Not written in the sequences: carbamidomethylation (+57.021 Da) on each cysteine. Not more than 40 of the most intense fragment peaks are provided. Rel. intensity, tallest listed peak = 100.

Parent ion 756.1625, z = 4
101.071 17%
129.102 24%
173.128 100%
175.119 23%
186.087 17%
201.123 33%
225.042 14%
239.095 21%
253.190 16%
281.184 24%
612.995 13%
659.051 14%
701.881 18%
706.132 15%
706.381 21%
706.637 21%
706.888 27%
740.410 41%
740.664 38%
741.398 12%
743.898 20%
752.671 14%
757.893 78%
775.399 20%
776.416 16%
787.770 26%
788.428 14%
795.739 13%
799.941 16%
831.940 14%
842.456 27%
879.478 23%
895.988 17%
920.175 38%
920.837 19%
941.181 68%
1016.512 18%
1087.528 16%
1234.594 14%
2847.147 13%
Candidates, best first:
1) TVGQLYKEQLAKLM(ox)ATLRNTNPNFVR	0.90
Modifications: oxidation on M14 | Share of listed intensity explained: 44% | Protein: Myosin-9 (MYH9, P35579) | Position in protein: 645-670 | Neutral mass: 3020.621 Da
Fragment annotation: 101.07 = Imm-Q, 173.13 = a2, 175.12 = y1, 201.12 = b2, 701.88 = y12(2+), 706.13 = y24(4+), 706.38 = y24(4+)+i, 706.64 = y24(4+)+2i, 706.89 = y24(4+)+3i, 775.40 = y13(2+), 799.94 = y14-CH4SO(2+), 831.94 = y14(2+), 879.48 = y22(3+), 895.99 = y15(2+), 941.18 = y24(3+)

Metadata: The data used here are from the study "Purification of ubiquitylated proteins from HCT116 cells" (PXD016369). Species of origin: Homo sapiens. The sample: strain: HCT116; material: cells; health: colon carcinoma; treatment: untreated; dose: 0 M; time: 0 min; extract: di-Gly peptide enrichment of TUBE-captured ubiquitylated proteins. Protein digestion was performed with trypsin. Instrument = Q Exactive.